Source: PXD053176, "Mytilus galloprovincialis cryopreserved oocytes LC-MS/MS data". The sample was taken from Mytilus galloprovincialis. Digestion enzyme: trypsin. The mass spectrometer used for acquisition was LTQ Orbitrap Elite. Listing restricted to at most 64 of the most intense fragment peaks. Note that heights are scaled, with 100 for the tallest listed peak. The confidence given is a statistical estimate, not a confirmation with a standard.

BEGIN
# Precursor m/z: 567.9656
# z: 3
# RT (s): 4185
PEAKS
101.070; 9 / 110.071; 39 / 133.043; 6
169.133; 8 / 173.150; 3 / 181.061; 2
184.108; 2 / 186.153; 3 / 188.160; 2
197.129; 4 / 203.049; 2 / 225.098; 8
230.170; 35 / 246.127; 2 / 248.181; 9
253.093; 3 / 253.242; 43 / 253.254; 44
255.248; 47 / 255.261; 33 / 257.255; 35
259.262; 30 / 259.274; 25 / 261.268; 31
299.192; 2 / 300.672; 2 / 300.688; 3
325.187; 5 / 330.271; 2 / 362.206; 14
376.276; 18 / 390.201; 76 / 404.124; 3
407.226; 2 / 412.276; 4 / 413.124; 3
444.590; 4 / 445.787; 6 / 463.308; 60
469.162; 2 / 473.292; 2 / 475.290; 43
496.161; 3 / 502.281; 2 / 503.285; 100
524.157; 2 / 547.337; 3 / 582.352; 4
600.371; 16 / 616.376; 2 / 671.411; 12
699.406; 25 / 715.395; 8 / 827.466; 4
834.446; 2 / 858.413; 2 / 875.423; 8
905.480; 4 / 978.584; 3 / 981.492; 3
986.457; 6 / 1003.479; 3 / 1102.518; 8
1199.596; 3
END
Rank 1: [+229.1629]-C[+57.0215]IPVQC[+57.0215]DHSK[+229.1629]
Posterior probability: 0.99
PTMs: a TMT 6/10/11-plex tag on the N-terminus, carbamidomethylation on C1, carbamidomethylation on C6 and a TMT 6/10/11-plex tag on K10
Monoisotopic mass: 1700.8744 Da
Precursor mass error: +0.3 ppm
Observed mass: 1700.875 Da
Residues the ladder does not order: P3-V4
Annotation:
ion	m/z
y1	376.276
y2	463.308
y3	600.371
y3++	300.688
y4	715.395
y5	875.423
y6	1003.479
y8	1199.596
b1	390.201
b2	503.285
b4	699.406
b5	827.466
b7	1102.518
y3-H2O	582.352
y6-NH3	986.457
a1	362.206
a2	475.290
a4	671.411
internal PV-CO	169.133
internal PV	197.129
internal HS	225.098
internal DH	253.093
internal PVQ	325.187
internal QC[+57.0215]D	404.124
internal C[+57.0215]DH	413.124
imm Q	101.070
imm H	110.071
imm C(cam)	133.043
cleaved tag	230.170